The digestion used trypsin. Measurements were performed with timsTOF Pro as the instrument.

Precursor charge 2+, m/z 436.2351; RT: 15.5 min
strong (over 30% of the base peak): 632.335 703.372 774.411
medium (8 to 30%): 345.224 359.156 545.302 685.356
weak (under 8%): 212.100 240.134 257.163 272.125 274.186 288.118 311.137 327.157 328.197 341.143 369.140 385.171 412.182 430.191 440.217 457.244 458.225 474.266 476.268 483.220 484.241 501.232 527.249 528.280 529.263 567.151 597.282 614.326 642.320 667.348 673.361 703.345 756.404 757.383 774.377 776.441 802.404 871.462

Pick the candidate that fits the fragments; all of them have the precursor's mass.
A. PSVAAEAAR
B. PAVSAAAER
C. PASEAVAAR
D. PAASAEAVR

D

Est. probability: 99%
What each peak is:
| m/z | ion |
|---|---|
| 240.134 | b3 |
| 257.163 | y2-17 |
| 272.125 | AEA internal |
| 274.186 | y2 |
| 288.118 | SAE internal |
| 328.197 | y3-17 |
| 345.224 | y3 |
| 359.156 | ASAE internal |
| 457.244 | y4-17 |
| 474.266 | y4 |
| 527.249 | b6 |
| 528.280 | y5-17 |
| 545.302 | y5 |
| 614.326 | y6-18 |
| 632.335 | y6 |
| 685.356 | y7-18 |
| 703.372 | y7 |
| 756.404 | y8-18 |
| 757.383 | y8-17 |
| 774.411 | y8 |
| 871.462 | parent |